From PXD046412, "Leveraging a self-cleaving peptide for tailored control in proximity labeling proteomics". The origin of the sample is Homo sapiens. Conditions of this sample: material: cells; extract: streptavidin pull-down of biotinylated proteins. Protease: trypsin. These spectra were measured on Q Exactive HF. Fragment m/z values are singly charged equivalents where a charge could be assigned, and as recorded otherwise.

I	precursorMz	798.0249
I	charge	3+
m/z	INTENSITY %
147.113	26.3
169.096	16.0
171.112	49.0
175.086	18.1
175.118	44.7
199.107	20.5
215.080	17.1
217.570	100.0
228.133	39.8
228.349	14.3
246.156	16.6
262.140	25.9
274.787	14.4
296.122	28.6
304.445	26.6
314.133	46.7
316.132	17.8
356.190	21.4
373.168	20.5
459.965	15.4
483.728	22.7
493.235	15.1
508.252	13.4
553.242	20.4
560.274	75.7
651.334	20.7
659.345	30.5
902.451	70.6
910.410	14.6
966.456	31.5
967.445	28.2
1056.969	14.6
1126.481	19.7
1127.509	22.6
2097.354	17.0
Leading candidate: PTDPLSHSSNSSSEPAM(+15.99)FIEDK (90%)
Modifications: oxidation on M17
Error: -0.3 ppm
Cleavages seen: 6 of 21
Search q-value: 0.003
Protein match: ATPase WRNIP1 (WRNIP1, Q96S55)
Residues whose order the peaks leave open: P1-T2, P4-E14, P15-M17, F18-E20
Peak assignments: 147.11 -> y1, 171.11 -> a2, 199.11 -> b2, 262.14 -> y2, 296.12 -> b3-H2O, 314.13 -> b3, 316.13 -> internal PAM(+15.99), 373.17 -> y3-H2O, 651.33 -> y5, 966.46 -> y8, 1056.97 -> b20-H2O^2